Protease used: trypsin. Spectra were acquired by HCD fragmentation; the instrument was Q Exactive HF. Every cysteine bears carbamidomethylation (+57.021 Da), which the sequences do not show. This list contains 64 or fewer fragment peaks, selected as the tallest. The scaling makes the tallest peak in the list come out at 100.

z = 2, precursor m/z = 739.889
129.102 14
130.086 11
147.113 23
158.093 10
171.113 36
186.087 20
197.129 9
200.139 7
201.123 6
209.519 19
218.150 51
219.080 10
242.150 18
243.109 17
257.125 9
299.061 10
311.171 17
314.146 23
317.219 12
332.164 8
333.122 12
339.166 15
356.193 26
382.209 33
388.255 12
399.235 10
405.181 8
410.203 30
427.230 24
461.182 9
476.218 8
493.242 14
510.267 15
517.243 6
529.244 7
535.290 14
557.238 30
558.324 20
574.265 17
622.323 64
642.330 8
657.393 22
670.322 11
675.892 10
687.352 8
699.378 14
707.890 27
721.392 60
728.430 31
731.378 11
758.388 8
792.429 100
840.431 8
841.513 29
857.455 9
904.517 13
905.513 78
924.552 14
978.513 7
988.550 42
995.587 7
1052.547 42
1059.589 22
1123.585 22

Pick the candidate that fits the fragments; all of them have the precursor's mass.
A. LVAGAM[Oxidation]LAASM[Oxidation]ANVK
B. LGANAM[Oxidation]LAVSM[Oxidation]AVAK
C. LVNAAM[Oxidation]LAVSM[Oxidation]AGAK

B fits best.

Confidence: confident, 99%
Fragment ions:
y8: 792.429
y9: 905.513
y6: 622.323
y7: 721.392
y2: 218.150
y10: 1052.547
y10-64: 988.550
b2: 171.113
y8-64: 728.430
b5-17: 410.203
b6-17: 557.238
y9-64: 841.513
precursor-64^2: 707.890
b4: 356.193
b5: 427.230
GANA internal: 314.146
y1: 147.113
y11: 1123.585
y7-64: 657.393
y11-64: 1059.589
y6-64: 558.324
AN internal: 186.087
b3: 242.150
b6: 574.265
GAN internal: 243.109
b6-64: 510.267
b4-17: 339.166
y1-18: 129.102
y5: 535.290
y4: 388.255
NAM[Oxidation] internal: 333.122
y3: 317.219
b7-17: 670.322
y1-17: 130.086
precursor-17^2: 731.378
a5: 399.235
AN-28 internal: 158.093
AM[Oxidation] internal: 219.080
b9: 857.455
ANA internal: 257.125
AM[Oxidation]L internal: 332.164
b9-17: 840.431
b7: 687.352
AVSM[Oxidation] internal: 405.181
b8: 758.388
y2-18: 200.139
y2-17: 201.123